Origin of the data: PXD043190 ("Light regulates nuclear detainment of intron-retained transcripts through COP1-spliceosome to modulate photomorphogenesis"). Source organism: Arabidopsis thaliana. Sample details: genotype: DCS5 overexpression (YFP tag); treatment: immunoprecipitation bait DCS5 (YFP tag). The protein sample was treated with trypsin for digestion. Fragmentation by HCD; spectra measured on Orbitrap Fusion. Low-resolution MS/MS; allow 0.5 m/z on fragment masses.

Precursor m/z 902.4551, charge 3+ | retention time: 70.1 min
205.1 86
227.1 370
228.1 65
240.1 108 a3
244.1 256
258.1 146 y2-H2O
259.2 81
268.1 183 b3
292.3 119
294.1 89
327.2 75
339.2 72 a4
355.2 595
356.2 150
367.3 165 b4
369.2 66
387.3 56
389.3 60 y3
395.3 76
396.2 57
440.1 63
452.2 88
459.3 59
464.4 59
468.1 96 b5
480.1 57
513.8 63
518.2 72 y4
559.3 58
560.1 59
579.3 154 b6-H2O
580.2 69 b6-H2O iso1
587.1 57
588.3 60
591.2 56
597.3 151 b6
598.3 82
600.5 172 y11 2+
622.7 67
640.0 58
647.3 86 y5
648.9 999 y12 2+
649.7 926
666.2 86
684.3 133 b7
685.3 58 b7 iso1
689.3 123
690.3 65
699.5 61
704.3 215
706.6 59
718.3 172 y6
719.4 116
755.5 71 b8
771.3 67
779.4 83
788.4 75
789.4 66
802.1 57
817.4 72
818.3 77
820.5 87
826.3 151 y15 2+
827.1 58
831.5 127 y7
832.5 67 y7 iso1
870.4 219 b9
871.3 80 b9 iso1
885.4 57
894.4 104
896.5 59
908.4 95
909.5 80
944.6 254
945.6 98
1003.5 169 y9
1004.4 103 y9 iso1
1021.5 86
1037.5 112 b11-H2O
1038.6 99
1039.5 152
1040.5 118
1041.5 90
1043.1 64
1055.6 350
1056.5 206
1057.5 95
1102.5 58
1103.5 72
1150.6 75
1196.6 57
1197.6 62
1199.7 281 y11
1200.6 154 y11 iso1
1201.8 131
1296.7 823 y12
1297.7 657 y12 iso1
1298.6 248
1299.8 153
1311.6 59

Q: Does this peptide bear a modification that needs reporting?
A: None.

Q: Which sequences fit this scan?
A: PAVVTESADGQPEQPPVTAIAEELEK
Conf.: confident, 99%
Competing matches: none in contention

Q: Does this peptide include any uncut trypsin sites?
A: No, none.

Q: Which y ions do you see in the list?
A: y3, y4, y5, y6, y7, y9, y11, y12 and y15.